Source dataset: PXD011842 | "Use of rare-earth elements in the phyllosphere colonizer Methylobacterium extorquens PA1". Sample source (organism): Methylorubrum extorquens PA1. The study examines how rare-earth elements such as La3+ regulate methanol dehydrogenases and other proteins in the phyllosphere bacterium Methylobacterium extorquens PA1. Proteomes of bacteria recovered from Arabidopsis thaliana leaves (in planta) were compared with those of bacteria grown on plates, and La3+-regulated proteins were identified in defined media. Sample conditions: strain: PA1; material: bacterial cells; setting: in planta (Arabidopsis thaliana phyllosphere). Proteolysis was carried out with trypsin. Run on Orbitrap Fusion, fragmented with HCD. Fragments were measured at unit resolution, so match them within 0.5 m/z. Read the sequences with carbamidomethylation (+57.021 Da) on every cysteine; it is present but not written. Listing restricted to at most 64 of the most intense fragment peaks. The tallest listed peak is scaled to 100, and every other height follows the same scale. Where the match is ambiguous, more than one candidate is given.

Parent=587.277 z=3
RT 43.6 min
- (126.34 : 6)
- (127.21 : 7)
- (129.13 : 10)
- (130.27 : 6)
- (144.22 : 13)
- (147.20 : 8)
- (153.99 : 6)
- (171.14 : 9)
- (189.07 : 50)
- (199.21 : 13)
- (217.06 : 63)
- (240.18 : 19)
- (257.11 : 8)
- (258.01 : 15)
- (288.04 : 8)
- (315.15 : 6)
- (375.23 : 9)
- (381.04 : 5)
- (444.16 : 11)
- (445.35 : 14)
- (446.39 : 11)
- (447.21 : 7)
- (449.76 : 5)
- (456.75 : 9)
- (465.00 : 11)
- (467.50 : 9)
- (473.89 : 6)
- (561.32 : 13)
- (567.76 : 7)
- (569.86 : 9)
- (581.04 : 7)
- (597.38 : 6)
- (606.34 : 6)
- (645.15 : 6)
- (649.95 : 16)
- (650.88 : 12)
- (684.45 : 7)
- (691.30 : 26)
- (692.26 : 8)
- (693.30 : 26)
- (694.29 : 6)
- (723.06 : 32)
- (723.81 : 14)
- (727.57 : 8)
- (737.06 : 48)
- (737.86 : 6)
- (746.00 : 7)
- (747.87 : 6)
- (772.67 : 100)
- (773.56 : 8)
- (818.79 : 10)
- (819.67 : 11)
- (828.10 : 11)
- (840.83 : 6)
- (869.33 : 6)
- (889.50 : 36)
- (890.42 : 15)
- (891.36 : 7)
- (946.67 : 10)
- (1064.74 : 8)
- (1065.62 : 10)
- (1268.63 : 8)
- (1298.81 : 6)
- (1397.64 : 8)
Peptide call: SEASSSFGDDRVFVEK (99%)
Modifications: none; Theoretical neutral mass: 1758.8061 Da; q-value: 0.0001; Neutral mass: 1758.809 Da
Fragment matches:
- y1-H2O, 129.13
- y1, 147.20
- a2, 189.07
- b2-H2O, 199.21
- b2, 217.06
- y2-H2O, 258.01
- b3, 288.04
- y3 or b4, 375.23
- b5-H2O, 444.16
- b11-H2O^2, 561.32
- y10-H2O^2, 597.38
- y10^2, 606.34
- y11^2, 649.95
- y12^2 or b13^2, 693.30
- y13^2, 737.06
- y14^2, 772.67
- y15-H2O^2, 828.10
- y9, 1064.74
- y11, 1298.81